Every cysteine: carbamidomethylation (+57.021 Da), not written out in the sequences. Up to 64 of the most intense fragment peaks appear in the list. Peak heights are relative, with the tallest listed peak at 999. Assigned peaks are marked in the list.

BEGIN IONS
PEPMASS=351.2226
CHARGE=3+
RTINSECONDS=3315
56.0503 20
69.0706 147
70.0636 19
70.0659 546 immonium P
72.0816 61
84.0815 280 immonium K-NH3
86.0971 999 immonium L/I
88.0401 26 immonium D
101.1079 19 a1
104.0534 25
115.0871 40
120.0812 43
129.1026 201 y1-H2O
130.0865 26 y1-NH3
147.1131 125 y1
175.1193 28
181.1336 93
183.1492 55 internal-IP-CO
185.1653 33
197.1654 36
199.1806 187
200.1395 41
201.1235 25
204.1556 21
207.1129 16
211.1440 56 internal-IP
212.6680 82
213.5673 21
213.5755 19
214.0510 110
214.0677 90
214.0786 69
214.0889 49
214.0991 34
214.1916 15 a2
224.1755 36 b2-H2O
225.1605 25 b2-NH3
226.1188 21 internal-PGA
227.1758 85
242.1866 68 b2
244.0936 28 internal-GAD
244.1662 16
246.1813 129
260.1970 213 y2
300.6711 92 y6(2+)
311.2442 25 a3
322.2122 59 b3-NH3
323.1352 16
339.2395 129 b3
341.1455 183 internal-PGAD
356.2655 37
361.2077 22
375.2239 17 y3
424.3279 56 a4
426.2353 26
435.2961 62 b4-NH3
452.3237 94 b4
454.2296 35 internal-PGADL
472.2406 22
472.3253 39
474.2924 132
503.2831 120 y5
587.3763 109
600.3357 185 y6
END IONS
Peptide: KIPIPGADLK (99%)
PTMs: none; Calculated monoisotopic mass: 1050.6437 Da; Share of listed intensity explained: 66%; Cleavages seen: 7 of 9; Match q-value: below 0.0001; Source protein: Flavoprotein (CNAG_01846, J9VXB8); Position in protein: 277-286; Protein's organism: Cryptococcus neoformans; Observed mass: 1050.646 Da

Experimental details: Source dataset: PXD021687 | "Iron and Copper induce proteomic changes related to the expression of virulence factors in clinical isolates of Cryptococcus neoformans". Source organism: Cryptococcus neoformans VNI. Sample details: strain: clinical isolate 2807 (VNI); material: cytoplasmic protein extract of yeast cells; medium: minimal medium. The proteins were cleaved with trypsin. The instrument in this experiment was Q Exactive HF.